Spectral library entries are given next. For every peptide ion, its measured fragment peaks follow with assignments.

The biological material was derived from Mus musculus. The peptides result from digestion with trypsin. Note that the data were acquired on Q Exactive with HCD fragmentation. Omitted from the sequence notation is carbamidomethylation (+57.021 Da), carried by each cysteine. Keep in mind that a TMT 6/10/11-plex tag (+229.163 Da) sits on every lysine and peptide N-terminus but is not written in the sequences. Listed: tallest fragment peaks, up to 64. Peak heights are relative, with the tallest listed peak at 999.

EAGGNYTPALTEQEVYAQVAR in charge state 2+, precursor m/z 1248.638
110.072 106
112.087 61 Imm-R-NH3
136.076 62 Imm-Y
138.055 76
152.779 47
169.097 89 int PA
170.098 49
175.119 311 y1
185.092 57
186.153 85
188.160 205
200.103 65 int AQ
229.130 56 y2-NH3
230.170 981 whole tag
246.156 71 y2
264.952 56
331.218 478 a1
359.213 999 b1
376.277 108
402.255 235 a2
430.250 237 b2
487.273 299 b3
494.544 52
522.838 57
544.293 207 b4
544.327 80 y5
579.348 57
579.401 52
587.267 56
620.475 55
630.340 93 a5
640.333 53 b5-H2O
658.335 708 b5
707.384 95 y6
793.403 376 a6
806.455 193 y7
821.398 403 b6
829.476 70
878.424 227
894.453 222 a7
904.437 265 b7-H2O
922.450 430 b7
935.483 74 y8
1063.547 99 y9
1064.576 63
1078.189 57
1090.542 62 b9
1171.734 49
1200.646 63
1204.623 97
1294.644 64
1307.556 65
1574.812 188 y14
1575.824 316 y14 isotope
1591.438 62
How sure: 99%

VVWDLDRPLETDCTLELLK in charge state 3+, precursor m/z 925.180
112.087 22 Imm-R-NH3
120.081 153
173.150 31
175.156 36
176.160 48
183.149 46 int PL-CO
186.153 53
188.160 81
211.144 38 int PL
215.139 28 int TL
229.166 24
230.170 999 whole tag
243.134 26 int LE
248.103 65
253.093 23
255.109 23
301.244 276 a1
305.124 131
328.255 23
329.239 509 b1
340.186 36 int PLE
376.276 463 y1
385.219 23 int LDR
400.312 51 a2
428.307 260 b2
452.193 22
489.360 228 y2
504.335 25
557.316 47 b7++
593.918 71
597.330 27 b8-NH3++
602.444 186 y3
614.387 60 b3
617.418 30
712.362 50
713.472 24 y4-H2O
716.487 26
726.907 31 b10++
727.408 34 b10++ isotope
729.413 285 b4
731.487 95 y4
749.492 107
834.944 130 b12++
835.445 160 b12++ isotope
842.497 38 b5
844.571 51 y5
900.500 36 y13-NH3++
909.006 97 y13++
940.472 36
945.616 23 y6
956.979 22
957.527 133 b6
965.984 28
1022.527 34
1023.062 65 y15++
1086.547 58 b16++
1087.048 87 b16++ isotope
1096.599 43 b7-NH3
1105.651 80 y7
1143.592 26
1174.117 30
1223.150 24 y18++
1223.653 39 y18++ isotope
1308.702 38
How sure: 99%

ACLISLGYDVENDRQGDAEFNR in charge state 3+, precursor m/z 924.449
112.087 98 Imm-R-NH3
115.087 61
116.071 48
120.081 257 Imm-F
136.076 215 Imm-Y
157.072 49
157.109 53 y1-H2O
158.093 128 y1-NH3
173.129 65 int IS-CO
175.119 430 y1
187.108 49
188.160 61
193.097 62
201.124 87 int IS
212.103 45
230.170 649 whole tag
238.082 46
246.127 80 int CL-CO
255.109 108
262.119 45 int FN
272.135 157 y2-NH3
273.212 176 a1
274.122 57 int CL
289.162 63 y2
301.208 330 b1
336.119 66 int GYD
370.228 66
376.276 51
378.717 49
402.177 90
419.204 113 y3-NH3
433.243 183 a2
436.231 415 y3
457.215 166 int DRQG
461.238 510 b2
483.314 50
538.251 91 y9-NH3++
546.328 279 a3
546.763 371 y9++
574.322 584 b3
576.322 47
619.284 62 y5-NH3
636.310 999 y5
659.412 86 a4
661.298 114 y11++
686.285 64
687.406 446 b4
756.429 143 b5-H2O
766.842 70 y13-NH3++
774.438 291 b5
775.353 261 y13++
775.854 331 y13++ isotope
808.359 100 y7
869.514 98 b6-H2O
887.522 91 b6
914.397 175 y15++
918.776 61 parent-NH3+++
919.391 49 y8-NH3
936.418 115 y8
944.543 153 b7
1043.472 50
1068.516 110 b17++
1169.054 47
1222.638 173 b9
How sure: 99%

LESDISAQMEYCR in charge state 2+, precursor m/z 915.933
100.104 31
101.071 39 Imm-Q
102.055 30 Imm-E
104.053 31 Imm-M
110.072 27
112.051 59
112.088 43 Imm-R-NH3
120.081 40
133.043 43 Imm-C(cam)
136.076 143 Imm-Y
158.093 78 y1-NH3
159.076 35 int SA
167.082 31
175.119 231 y1
176.160 94
181.097 71
188.160 131
200.103 31 int AQ
203.060 36
230.170 999 whole tag
261.090 46 int ME
287.135 47 int SAQ
315.259 243 a1
318.123 135 y2-NH3
324.102 57 int YC
335.150 43 y2
343.254 307 b1
389.149 29 int QME
428.734 62
429.236 66
444.302 112 a2
464.252 50
472.297 254 b2
481.186 81 y3-NH3
498.213 169 y3
531.335 29 a3
559.329 68 b3
577.341 28
602.371 43
627.256 34 y4
656.346 32 b4-H2O
674.356 647 b4
758.293 31 y5
787.441 136 b5
856.460 86 b6-H2O
874.473 132 b6
907.424 34 parent-NH3++
927.499 48 b7-H2O
945.509 80 b7
957.391 40 y7
962.534 38
1044.425 72 y8
1073.568 104 b8
1157.508 180 y9
1205.614 32
1273.540 27
1333.653 34 b10
1359.570 58 y11
1360.571 69 y11 isotope
1488.607 57 y12
1489.609 58 y12 isotope
1656.708 33
1673.732 89
1674.729 135
How sure: 99%

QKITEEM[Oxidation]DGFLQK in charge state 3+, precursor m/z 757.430
110.072 75
120.081 121 Imm-F
136.076 223
158.136 47
173.150 56
175.119 82
175.156 46
176.160 63
186.153 47
188.160 72
212.103 90
230.170 999 whole tag
313.244 47
330.234 84 a1
344.249 100
358.228 145 b1
358.247 208 b2++
376.276 551 y1
400.792 180
414.789 180 b3++
443.296 54
451.315 87
465.313 150 b4++
470.785 126
486.325 71 y2-H2O
487.307 163 y2-NH3
504.334 443 y2
515.837 176
529.336 39
529.834 334 b5++
558.345 50
562.332 49
580.358 248
584.840 198
594.355 393 b6++
605.336 72
617.418 308 y3
635.874 93
644.386 43
666.385 66
675.415 69
693.387 452
715.487 65 b2
718.423 72
721.898 275
725.384 73 b8++
730.090 51
736.094 228 parent-CH4SO+++
736.428 365 parent-CH4SO+++ isotope
753.896 43 b9++
764.486 68 y4
781.435 180
795.432 100
813.937 43
821.508 388 y5
828.568 48 b3
852.475 49
925.028 40
936.536 87 y6
1016.571 45
1019.572 82 y7-CH4SO
1025.075 94
1187.707 40 b6
1385.771 41 b8-CH4SO
How sure: 99%

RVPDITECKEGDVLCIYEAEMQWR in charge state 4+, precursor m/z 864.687
110.072 146
113.035 52
120.081 79
133.043 127 Imm-C(cam)
136.076 403 Imm-Y
158.093 100 y1-NH3
169.134 248 int VP-CO
175.119 283 y1
197.129 81 int VP
210.088 93
230.171 356 whole tag
246.127 157 int LC-CO
249.160 54
260.106 56 int MQ
265.119 86 int YE-CO
274.122 93 int LC
280.166 100
293.114 98 int YE
298.176 53
313.221 183
333.087 54
344.173 105 y2-NH3
344.250 82
349.214 734 b4++
361.199 90 y2
369.246 57
376.276 93
386.272 90 b1
468.315 103 b2-NH3
489.258 93 y3
520.802 75 b7++
562.981 88 b10+++
614.328 60
619.997 80
620.334 999 b12+++
647.349 44
653.352 184 b13+++
680.394 88 b4-NH3
691.048 130 b14+++
696.722 47
697.423 174 b4
714.055 164
735.060 77
744.392 45 b15+++
744.725 102 b15+++ isotope
749.341 140 y5
819.388 56
820.379 417 y6
830.143 53
851.425 46
921.480 112 b12-NH3++
922.572 50
929.489 55
929.992 596 b12++
931.410 54 y7-H2O
949.422 296 y7
979.527 177 b13++
1022.071 57
1036.070 96 b14++
1070.579 254
1112.486 320 y8
1162.568 78
1225.571 79 y9
1385.596 58 y10
How sure: 99%